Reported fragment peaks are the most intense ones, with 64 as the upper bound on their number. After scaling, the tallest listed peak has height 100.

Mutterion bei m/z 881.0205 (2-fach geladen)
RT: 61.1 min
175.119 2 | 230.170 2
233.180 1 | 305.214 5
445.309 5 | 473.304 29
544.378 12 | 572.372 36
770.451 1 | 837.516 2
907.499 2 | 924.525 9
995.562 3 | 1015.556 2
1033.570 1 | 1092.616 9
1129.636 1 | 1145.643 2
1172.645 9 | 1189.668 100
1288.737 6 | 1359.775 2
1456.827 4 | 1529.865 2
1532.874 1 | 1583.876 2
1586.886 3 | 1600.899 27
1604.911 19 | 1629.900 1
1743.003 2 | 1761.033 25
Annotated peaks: y1 (175.119), y7 (770.451), y9 (924.525), y10 (995.562), y11 (1092.616), y12 (1189.668), y13 (1288.737), y14 (1359.775), b2 (473.304), b3 (572.372), b6 (837.516), y9-NH3 (907.499), y12-NH3 (1172.645), a2 (445.309), a3 (544.378), precursor (1761.033), tag ion (305.214)
What it could be: {"[+304.2071]-PAVPPAPGPGQVTLR": "confident, 99%"}
Error: -0.3 ppm
Bond coverage: 8 of 14
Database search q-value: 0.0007
Source protein: Synaptic vesicle membrane protein VAT-1 homolog (Vat1, Q3MIE4)
Neutral mass: 1760.026 Da

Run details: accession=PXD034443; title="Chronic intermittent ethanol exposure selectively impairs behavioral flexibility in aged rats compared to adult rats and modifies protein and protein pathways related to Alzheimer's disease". The sample was sourced from Rattus norvegicus. The protease used was trypsin. Measurements were performed with Q Exactive HF as the instrument.